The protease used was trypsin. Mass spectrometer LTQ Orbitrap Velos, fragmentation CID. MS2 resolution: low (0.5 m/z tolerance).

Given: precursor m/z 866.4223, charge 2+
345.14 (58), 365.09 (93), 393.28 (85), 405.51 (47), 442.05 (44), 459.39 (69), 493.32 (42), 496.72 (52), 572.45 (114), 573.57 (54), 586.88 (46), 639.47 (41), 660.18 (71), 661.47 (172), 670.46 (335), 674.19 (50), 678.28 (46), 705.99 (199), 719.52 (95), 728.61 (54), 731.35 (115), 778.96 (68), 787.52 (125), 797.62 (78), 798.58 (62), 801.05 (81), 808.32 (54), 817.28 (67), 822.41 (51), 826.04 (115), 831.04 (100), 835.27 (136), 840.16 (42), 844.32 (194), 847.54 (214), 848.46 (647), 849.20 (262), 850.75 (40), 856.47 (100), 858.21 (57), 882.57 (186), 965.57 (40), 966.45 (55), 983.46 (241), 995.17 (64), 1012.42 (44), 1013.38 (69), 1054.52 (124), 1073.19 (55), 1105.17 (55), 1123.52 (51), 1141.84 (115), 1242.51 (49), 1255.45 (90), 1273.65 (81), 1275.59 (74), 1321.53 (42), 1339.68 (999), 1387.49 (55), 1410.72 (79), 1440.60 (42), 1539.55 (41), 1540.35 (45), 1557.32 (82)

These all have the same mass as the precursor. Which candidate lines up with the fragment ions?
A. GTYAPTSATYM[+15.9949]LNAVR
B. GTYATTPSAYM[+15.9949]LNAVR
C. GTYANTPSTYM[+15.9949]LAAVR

A: GTYAPTSATYM[+15.9949]LNAVR.

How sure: very high
Ions assigned: y3 = 345.14 | a4 = 365.09 | b4 = 393.28 | y4 = 459.39 | y5 = 572.45 | y5 13C = 573.57 | y12-18^2 or b7-17 = 661.47 | y12^2 = 670.46 | b7 = 678.28 | y13^2 = 705.99 | y6 = 719.52 | b8-18 = 731.35 | y14^2 = 787.52 | a9 = 822.41 | y7 = 882.57 | y8-18 = 965.57 | y8-17 = 966.45 | y8 = 983.46 | b10 = 1013.38 | y9 = 1054.52 | y10-18 = 1123.52 | y10 = 1141.84 | b12-18 = 1255.45 | b12 = 1273.65 | y12 = 1339.68 | y13 = 1410.72 | b14-18 = 1440.60